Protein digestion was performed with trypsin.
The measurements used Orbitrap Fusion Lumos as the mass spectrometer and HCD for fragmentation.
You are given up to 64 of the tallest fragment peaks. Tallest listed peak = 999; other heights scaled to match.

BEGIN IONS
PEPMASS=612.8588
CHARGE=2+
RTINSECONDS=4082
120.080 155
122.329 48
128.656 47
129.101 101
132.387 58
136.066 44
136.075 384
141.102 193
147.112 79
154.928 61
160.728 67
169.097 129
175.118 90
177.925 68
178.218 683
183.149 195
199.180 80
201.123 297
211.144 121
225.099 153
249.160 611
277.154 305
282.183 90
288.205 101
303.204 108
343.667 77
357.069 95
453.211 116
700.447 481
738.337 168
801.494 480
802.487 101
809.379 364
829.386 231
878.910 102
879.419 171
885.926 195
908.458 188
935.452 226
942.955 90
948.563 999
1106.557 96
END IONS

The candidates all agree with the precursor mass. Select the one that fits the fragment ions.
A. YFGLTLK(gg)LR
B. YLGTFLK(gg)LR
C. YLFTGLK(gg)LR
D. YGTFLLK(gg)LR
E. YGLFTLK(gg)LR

The peptide is YLFTGLK(gg)LR (C).

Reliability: 99%
Interpreted peaks:
immonium F: 120.080
immonium Y: 136.075
y1: 175.118
a2: 249.160
b2: 277.154
y2: 288.205
y5: 700.447
y6: 801.494
y7: 948.563